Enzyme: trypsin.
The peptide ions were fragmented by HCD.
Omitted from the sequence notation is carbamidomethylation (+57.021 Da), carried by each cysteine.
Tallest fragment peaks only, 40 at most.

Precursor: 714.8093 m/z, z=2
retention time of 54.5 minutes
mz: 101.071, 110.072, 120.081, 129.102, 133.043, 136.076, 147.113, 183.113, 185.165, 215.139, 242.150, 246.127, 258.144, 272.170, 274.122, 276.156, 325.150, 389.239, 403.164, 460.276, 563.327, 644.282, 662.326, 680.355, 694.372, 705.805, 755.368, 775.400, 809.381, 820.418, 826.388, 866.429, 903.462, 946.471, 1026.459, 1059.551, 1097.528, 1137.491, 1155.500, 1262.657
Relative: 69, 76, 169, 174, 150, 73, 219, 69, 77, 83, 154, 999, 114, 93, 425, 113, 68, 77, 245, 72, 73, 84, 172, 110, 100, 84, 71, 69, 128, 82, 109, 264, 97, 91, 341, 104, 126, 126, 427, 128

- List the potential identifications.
  #1 CLECGDSFALEK 95%

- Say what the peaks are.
  147.11 y1, 276.16 y2, 389.24 y3, 460.28 y4, 694.37 y6, 866.43 y8, 1026.46 y9, 1155.50 y10, 274.12 b2, 403.16 b3, 129.10 y1-H2O, 258.14 y2-H2O, 1137.49 y10-H2O, 133.04 a1, 246.13 a2, 705.81 p-H2O^2, 120.08 imm. F

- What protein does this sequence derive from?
  Zinc finger protein 532 (ZNF532, Q9HCE3), residues 618 to 629.